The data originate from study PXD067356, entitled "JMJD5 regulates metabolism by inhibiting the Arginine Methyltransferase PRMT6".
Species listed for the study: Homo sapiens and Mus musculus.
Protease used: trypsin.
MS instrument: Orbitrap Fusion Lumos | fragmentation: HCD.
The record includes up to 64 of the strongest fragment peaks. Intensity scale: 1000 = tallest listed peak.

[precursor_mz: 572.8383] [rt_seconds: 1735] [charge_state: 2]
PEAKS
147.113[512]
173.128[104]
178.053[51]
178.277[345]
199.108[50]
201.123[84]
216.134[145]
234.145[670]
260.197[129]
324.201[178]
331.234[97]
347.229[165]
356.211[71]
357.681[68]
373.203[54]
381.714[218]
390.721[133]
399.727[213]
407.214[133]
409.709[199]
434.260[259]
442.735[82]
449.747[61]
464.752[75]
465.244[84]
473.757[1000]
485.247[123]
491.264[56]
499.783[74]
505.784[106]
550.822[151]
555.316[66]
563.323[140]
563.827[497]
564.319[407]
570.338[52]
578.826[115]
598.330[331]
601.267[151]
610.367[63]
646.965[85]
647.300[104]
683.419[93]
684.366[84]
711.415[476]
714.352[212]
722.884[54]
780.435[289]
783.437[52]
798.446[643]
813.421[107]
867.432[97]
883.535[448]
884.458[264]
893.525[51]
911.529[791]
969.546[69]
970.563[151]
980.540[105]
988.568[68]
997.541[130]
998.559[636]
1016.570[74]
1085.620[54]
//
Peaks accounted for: 147.113 y1 +K, 234.145 y2 +S, 347.229 y3 +L, 434.260 y4 +S, 988.568 y9, 485.247 b4, 598.330 b5 +L, 711.415 b6 +L, 356.211 b6^2+, 798.446 b7 +S, 399.727 b7^2+, 911.529 b8 +L, 998.559 b9 +S, 499.783 b9^2+, 216.134 y2-H2O, 970.563 y9-H2O, 780.435 b7-H2O, 390.721 b7-H2O^2+, 893.525 b8-H2O, 570.338 a5, 683.419 a6, 883.535 a8, 563.827 p-H2O^2+, 564.319 p-NH3^2+, 173.128 internal-LS-CO, 201.123 internal-LS
Best candidate: REAQLLSLSK
Probability correct: 99%
Modified residues: none | Elemental formula: C49H89N15O16 | Precursor error: +0.8 ppm | Bonds covered: 7 of 9 | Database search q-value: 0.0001 | Observed mass: 1143.662 Da | Order not fixed by the main ion series: E2-Q4